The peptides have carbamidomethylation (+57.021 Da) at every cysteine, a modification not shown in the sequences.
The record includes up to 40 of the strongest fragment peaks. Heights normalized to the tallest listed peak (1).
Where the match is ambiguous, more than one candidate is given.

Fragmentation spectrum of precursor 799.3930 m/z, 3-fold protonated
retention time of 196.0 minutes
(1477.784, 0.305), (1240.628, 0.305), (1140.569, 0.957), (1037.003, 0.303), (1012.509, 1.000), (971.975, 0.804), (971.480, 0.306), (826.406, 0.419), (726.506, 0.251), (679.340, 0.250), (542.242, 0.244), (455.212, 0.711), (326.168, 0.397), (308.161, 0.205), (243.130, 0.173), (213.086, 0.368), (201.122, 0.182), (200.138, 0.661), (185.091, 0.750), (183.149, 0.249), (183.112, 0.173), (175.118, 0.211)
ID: DPLESIDSGDKVQSVFEEVFR
Confidence: 0.90
Other candidates: n/a
Precursor error: +1.2 ppm; Explained intensity: 67%; Backbone bonds with an ion: 9 of 20; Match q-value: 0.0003; Stretches of unproven order: D1-P2, I6-V12, S14-V15, E17-F20
Fragment matches: y1 at 175.118 | internal SI-H2O at 183.112 | a2 at 185.091 | internal SI at 201.122 | b2 at 213.086 | b3-H2O at 308.161 | b3 at 326.168 | b4 at 455.212 | b5 at 542.242 | y5 at 679.340 | y6 at 826.406 | y17(2+) at 971.480 | y8 at 1012.509 | y9 at 1140.569

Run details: Experimental condition: organism: marine phytoplankton community (marine metagenome); material: seawater particulate biomass on GFF filter; setting: coastal Antarctic surface ocean, shipboard incubation. Cleaved with trypsin. The instrument used was Orbitrap Fusion.